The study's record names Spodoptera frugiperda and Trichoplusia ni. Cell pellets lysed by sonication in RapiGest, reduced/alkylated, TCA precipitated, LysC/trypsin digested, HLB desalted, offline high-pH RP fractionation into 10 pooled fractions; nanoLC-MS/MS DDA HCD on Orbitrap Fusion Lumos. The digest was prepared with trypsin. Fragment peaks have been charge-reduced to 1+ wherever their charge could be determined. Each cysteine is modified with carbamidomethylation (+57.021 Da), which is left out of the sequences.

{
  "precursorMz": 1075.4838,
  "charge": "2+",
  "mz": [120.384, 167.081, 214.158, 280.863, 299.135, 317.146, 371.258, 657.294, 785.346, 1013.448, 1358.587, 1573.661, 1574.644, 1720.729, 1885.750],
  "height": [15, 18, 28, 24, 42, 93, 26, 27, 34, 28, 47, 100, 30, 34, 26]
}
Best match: TSQIFSQTDEDIQTDMYK (prob. 0.90)
Error: +0.4 ppm
Matched intensity: 71%
Backbone bonds with an ion: 7 of 17
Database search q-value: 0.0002
From protein: Microtubule-associated protein futsch-like isoform X1 (LOC113495975, A0A7E5VRM3)
Position in protein: 404-421
Stretches of unproven order: T1-Q3, S6-Q7, T8-E10, D11-I12, T14-K18
Peak assignments:
ion	m/z
y13+	1573.661
b3+	317.146
y11+	1358.587
b3-H2O+	299.135
y6+	785.346
y14+	1720.729
y8+	1013.448
y5+	657.294